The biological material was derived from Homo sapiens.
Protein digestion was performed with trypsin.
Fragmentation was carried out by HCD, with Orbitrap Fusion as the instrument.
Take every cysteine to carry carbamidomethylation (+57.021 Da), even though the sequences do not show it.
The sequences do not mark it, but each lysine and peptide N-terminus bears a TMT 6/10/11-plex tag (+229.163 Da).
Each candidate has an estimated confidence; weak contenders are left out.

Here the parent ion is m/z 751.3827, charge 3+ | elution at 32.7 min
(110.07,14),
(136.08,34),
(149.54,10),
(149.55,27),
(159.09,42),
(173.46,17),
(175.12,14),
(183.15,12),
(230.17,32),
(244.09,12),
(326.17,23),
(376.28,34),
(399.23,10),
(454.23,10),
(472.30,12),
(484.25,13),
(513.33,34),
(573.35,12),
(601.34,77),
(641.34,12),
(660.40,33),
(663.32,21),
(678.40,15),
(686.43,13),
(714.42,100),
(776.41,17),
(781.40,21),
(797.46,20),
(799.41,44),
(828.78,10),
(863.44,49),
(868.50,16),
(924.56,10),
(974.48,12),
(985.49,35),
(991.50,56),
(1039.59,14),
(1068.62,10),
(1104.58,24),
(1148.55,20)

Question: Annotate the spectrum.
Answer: 175.12 is y1 +R | 663.32 is y5 | 776.41 is y6 +L | 863.44 is y7 +S | 991.50 is y8 +Q | 1104.58 is y9 +I | 641.34 is b4 | 799.41 is b6 +GT | 985.49 is b7 +W | 1148.55 is b8 +Y | 974.48 is y8-NH3 | 781.40 is b6-H2O | 136.08 is imm. Y | 159.09 is imm. W | 230.17 is whole tag

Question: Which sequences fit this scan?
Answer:
* NPAEGTWYIQSLCQSLR: very high, 99%

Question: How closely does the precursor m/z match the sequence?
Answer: The calculated m/z is 751.3826, so the error is +0.2 ppm.